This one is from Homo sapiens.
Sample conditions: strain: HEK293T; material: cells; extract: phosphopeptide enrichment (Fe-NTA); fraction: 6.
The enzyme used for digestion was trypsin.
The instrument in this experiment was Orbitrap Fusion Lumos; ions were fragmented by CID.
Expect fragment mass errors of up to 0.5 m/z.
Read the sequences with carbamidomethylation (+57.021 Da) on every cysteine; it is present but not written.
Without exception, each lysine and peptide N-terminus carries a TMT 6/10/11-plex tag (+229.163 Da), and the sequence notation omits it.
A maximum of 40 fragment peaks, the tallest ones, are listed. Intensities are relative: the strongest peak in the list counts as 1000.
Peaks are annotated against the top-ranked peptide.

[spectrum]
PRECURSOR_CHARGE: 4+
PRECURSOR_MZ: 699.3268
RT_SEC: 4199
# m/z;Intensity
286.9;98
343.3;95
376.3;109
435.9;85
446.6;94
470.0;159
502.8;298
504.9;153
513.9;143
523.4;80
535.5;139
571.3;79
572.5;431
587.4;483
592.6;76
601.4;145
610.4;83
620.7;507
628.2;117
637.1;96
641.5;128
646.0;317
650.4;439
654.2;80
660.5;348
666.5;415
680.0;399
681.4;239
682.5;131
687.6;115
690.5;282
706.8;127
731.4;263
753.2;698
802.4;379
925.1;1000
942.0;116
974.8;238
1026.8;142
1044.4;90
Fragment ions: 376.3: y3 +SNR | 610.4: y5 +PH | 620.7: y11^2+ | 446.6: y12^3+ +P | 343.3: b1 +I | 571.3: b3 +PM | 523.4: y10-H3PO4^2+ | 654.2: b4-H3PO4 | 925.1: b16-H3PO4^2+ | 1044.4: b18-H3PO4^2+
Putative IDs:
* IPMT[Phospho]PTSSFVSPPPPTAS[Phospho]PHSNR 0.30
* IPMTPTSSFVS[Phospho]PPPPTAS[Phospho]PHSNR 0.20
* IPMT[Phospho]PTSSFVSPPPPTASPHS[Phospho]NR 0.10
* IPMTPTS[Phospho]SFVSPPPPTAS[Phospho]PHSNR 0.05
Precursor neutral mass: 2793.278 Da